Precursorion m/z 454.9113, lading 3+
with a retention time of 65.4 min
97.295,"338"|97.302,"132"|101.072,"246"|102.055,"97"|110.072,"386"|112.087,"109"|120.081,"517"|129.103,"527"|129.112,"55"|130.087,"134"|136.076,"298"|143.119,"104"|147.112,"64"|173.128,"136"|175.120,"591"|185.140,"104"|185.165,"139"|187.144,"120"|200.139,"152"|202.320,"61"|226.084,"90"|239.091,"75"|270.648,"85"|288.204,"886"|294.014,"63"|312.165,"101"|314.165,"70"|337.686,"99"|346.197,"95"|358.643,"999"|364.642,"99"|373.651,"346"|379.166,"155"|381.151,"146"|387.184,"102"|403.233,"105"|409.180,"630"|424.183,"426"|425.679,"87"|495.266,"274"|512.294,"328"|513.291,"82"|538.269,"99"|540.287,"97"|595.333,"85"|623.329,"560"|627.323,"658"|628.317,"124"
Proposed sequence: (pyro)-QRLNQISHDIR
Confidence: 99%
Molecular formula: C57H95N21O18 | Calculated monoisotopic mass: 1361.7164 Da | Mass error: -3.2 ppm | Intensity explained: 42% | Bond coverage: 7 of 10 | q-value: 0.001
Fragment assignments: Q immonium at 101.072, H immonium at 110.072, R-NH3 immonium at 112.087, y1 at 175.120, y4++ at 270.648, y2 at 288.204, b5++ at 312.165, y5++ at 314.165, y3 at 403.233, b4 at 495.266, internal-RLNQ at 512.294, b9++ at 538.269, y4 at 540.287, a5 at 595.333, b5 at 623.329, y5 at 627.323

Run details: Peptides were generated by digestion with trypsin. The measurements were made on Q Exactive.